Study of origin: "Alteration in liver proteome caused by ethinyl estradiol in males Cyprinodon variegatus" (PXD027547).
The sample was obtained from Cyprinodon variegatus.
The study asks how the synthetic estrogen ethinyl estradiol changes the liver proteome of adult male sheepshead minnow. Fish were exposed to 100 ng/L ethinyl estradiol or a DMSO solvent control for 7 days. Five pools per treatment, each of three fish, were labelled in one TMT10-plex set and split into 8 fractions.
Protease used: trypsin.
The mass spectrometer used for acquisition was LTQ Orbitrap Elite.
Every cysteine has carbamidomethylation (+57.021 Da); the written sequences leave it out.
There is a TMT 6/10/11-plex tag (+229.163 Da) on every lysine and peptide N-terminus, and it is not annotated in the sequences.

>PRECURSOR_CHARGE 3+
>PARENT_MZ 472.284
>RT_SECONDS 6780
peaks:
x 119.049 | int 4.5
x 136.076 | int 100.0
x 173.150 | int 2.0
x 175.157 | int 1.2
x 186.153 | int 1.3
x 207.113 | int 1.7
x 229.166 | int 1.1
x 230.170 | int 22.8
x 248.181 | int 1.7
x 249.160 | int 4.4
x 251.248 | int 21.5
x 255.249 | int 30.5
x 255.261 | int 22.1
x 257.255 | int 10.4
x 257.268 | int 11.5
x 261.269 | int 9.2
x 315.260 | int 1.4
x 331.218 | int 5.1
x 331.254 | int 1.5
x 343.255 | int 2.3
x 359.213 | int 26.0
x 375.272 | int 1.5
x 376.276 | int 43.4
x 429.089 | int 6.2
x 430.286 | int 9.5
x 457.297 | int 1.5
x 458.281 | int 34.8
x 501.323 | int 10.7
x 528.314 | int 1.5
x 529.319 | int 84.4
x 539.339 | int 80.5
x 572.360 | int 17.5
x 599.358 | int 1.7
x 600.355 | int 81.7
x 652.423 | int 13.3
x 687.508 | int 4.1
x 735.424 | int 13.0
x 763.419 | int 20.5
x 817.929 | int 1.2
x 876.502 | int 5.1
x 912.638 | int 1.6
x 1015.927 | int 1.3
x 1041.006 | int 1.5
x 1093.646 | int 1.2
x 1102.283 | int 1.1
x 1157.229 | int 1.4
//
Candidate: EVAAYLYK, 99%
Elemental formula: C62[13C]8H109N11[15N]2O17; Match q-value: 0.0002; Protein: Alanine--glyoxylate aminotransferase (A0A3Q2FHK7); Location: 330-337; Species: Cyprinodon variegatus; Precursor neutral mass: 1413.830 Da; Order not fixed by the main ion series: none
Labelled peaks: 376.276 -> y1; 539.339 -> y2; 652.423 -> y3; 359.213 -> b1; 458.281 -> b2; 529.319 -> b3; 600.355 -> b4; 763.419 -> b5; 876.502 -> b6; 331.218 -> a1; 430.286 -> a2; 501.323 -> a3; 572.360 -> a4; 735.424 -> a5; 136.076 -> imm Y; 230.170 -> intact tag